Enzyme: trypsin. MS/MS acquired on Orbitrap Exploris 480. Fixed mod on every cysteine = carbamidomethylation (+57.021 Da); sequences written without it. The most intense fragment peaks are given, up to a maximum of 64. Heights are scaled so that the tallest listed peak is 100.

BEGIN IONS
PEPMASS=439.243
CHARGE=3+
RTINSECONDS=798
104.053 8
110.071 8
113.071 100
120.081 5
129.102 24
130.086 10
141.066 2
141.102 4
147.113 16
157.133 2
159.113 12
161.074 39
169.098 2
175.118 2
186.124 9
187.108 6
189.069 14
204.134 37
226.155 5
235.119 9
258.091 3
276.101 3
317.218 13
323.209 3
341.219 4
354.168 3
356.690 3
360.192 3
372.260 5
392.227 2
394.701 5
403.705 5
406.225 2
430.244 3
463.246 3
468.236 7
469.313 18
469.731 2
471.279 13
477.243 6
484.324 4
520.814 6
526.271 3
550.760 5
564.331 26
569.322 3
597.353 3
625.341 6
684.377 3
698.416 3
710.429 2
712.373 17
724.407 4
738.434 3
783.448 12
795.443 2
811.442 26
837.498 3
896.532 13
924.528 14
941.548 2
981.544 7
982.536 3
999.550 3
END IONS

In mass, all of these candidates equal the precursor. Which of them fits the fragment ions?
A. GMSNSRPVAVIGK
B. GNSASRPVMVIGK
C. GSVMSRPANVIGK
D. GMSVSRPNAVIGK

GMSVSRPNAVIGK, labeled D. Tally of matched b and y ions: 8 for A, 4 for B, 7 for C and 11 for D.

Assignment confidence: very high, 99%
Peak assignments:
  161.074 a2
  204.134 y2
  564.331 y11++
  129.102 y1-H2O
  147.113 y1
  189.069 b2
  924.528 y9-NH3
  317.218 y3
  471.279 y9++
  159.113 y3++
  130.086 y1-NH3
  186.124 y2-H2O
  104.053 Imm-M
  520.814 y10++
  187.108 y2-NH3
  341.219 internal AVIG
  276.101 b3
  258.091 b3-H2O
  430.244 internal SVSR
  837.498 y8-NH3
  698.416 y7
  941.548 y9